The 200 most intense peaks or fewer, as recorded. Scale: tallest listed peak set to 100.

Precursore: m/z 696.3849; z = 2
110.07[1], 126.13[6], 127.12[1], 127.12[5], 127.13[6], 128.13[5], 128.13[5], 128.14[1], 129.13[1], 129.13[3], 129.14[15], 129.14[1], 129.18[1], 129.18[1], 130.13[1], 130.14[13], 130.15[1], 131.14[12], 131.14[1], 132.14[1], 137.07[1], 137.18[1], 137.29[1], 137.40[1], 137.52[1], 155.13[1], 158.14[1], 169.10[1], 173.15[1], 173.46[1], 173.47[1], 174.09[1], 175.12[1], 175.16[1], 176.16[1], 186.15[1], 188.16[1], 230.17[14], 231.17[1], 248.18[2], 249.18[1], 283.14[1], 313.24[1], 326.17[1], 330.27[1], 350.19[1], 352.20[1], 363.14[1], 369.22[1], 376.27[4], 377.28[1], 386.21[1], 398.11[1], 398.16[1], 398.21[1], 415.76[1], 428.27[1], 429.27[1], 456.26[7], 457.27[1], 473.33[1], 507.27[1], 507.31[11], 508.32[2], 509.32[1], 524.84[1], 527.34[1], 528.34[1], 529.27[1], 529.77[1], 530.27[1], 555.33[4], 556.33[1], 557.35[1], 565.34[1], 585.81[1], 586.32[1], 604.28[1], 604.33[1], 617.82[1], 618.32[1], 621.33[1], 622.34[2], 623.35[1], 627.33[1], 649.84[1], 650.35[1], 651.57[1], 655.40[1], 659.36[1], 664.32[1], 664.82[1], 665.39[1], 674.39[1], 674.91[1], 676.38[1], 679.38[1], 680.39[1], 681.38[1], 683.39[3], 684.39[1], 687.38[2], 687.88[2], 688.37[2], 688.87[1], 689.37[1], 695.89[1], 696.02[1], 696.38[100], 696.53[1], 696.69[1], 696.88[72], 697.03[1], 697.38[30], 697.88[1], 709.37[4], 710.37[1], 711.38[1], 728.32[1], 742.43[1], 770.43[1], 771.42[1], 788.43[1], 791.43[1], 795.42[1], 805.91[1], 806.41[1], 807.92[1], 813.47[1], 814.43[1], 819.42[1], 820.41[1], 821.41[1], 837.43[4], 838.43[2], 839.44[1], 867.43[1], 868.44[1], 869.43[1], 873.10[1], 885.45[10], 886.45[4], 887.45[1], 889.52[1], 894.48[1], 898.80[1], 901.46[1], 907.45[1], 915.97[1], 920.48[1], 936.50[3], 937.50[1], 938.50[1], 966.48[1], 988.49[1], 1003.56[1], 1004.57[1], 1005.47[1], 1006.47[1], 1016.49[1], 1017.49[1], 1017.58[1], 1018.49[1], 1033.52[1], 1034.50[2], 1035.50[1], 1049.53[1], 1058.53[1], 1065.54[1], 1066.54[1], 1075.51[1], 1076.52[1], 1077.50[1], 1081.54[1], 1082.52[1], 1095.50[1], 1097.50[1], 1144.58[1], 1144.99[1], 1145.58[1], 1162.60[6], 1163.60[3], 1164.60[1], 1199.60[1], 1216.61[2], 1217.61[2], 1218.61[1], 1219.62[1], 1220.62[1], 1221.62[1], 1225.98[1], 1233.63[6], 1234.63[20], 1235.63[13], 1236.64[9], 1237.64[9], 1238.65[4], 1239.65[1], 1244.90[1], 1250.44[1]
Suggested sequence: [TMT6plex]-PEVQSDMK[TMT6plex]
Certainty: firm
Mods: a TMT 6/10/11-plex tag on the N-terminus and a TMT 6/10/11-plex tag on K8; Calculated mass: 1390.7532 Da; Precursor mass error: +1.5 ppm; Explained intensity: 76%; Backbone bonds with an ion: 7 of 7; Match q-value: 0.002; Protein's organism: Chaetomium thermophilum; Specificity: one end was not made by the enzyme; Residues the ladder does not order: none
Peaks accounted for: 376.27 -> y1, 507.31 -> y2, 622.34 -> y3, 709.37 -> y4, 837.43 -> y5, 936.50 -> y6, 1065.54 -> y7, 456.26 -> b2, 555.33 -> b3, 683.39 -> b4, 770.43 -> b5, 885.45 -> b6, 1016.49 -> b7, 604.33 -> y3-H2O, 819.42 -> y5-H2O, 820.41 -> y5-NH3, 867.43 -> b6-H2O, 428.27 -> a2, 527.34 -> a3, 655.40 -> a4, 742.43 -> a5, 988.49 -> a7, 687.38 -> parent-H2O++, 696.38 -> parent++, 230.17 -> whole tag, 126.13 -> reporter, 127.12 -> reporter, 127.12 -> reporter, 127.13 -> reporter, 128.13 -> reporter, 128.13 -> reporter, 128.14 -> reporter, 129.13 -> reporter, 129.13 -> reporter, 129.14 -> reporter, 129.14 -> reporter, 130.13 -> reporter, 130.14 -> reporter, 130.15 -> reporter, 131.14 -> reporter, 131.14 -> reporter, 132.14 -> reporter isotope, 231.17 -> whole tag isotope, 377.28 -> y1 isotope, 429.27 -> a2 isotope, 457.27 -> b2 isotope, 508.32 -> y2 isotope, 528.34 -> a3 isotope, 556.33 -> b3 isotope, 623.35 -> y3 isotope, 684.39 -> b4 isotope, 687.88 -> parent-H2O++ isotope, 688.37 -> parent-H2O++ 2nd isotope, 688.87 -> parent-H2O++ 3rd isotope, 696.88 -> parent++ isotope, 697.38 -> parent++ 2nd isotope, 697.88 -> parent++ 3rd isotope, 710.37 -> y4 isotope, 711.38 -> y4 2nd isotope, 771.42 -> b5 isotope, 821.41 -> y5-NH3 isotope, 838.43 -> y5 isotope, 839.44 -> y5 2nd isotope, 868.44 -> b6-H2O isotope, 886.45 -> b6 isotope, 887.45 -> b6 2nd isotope, 937.50 -> y6 isotope, 938.50 -> y6 2nd isotope, 1017.49 -> b7 isotope, 1018.49 -> b7 2nd isotope, 1066.54 -> y7 isotope

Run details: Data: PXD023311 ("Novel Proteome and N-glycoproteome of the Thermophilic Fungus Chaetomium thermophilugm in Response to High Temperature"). The sample analysed here came from Thermochaetoides thermophila. The sample: strain: CGMCC 3.17990; material: mycelium; medium: CCM medium; time: 3 days growth; temperature: 30, 50 and 55 °C mixed in one TMT set; fraction: 9. Digestion: trypsin. The fragmentation method was HCD, and the measurements were made on Q Exactive Plus.